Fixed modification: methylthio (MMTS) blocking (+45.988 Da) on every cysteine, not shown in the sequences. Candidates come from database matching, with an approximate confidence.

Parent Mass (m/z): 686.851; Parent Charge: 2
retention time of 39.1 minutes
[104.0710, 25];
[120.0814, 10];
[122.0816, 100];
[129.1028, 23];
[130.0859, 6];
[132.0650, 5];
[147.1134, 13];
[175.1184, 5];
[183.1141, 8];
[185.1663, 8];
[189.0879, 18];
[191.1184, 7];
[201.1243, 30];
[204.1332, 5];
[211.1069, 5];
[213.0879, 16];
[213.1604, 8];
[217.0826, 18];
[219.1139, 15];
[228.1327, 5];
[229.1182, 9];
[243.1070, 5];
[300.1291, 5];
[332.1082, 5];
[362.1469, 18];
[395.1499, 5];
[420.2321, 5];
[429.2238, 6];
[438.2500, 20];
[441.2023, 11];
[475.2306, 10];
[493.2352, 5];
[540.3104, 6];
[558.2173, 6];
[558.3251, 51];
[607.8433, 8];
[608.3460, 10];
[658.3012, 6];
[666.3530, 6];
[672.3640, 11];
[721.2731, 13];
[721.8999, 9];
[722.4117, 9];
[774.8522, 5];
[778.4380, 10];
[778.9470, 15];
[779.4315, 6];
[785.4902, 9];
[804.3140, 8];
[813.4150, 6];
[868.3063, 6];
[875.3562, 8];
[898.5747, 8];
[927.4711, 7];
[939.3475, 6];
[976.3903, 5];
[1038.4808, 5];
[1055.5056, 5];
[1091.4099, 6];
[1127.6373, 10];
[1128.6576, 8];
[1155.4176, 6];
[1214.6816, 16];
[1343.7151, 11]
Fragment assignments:
y1-18 129.1028
y4 438.2500
b2 219.1139
y1 147.1134
Imm-F 120.0814
a2 191.1184
y8 927.4711
y1-17 130.0859
y6 666.3530
y7 813.4150
y2 204.1332
y9-17 1038.4808
Match: FAVQNFEVPHGK
Estimated confidence: 0.90
Close rivals: none found
Modifications: none | Bonds covered: 7 of 11 | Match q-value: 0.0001 | Protein match: Peroxisomal hydratase-dehydrogenase-epimerase (FOX2, Q02207) | Location: 769-780 | Neutral mass: 1371.687 Da | Stretches of unproven order: F1-A2, V3-Q4, E7-V8, P9-H10

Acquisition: The biological source of the sample is Saccharomyces cerevisiae. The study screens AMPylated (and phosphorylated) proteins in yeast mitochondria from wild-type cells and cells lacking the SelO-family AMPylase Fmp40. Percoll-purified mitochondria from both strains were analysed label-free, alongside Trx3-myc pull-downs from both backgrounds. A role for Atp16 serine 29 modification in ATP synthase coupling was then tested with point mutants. Sample details: material: mitochondria; method: Orbitrap Exploris 480, DDA positive mode. Digestion enzyme: trypsin.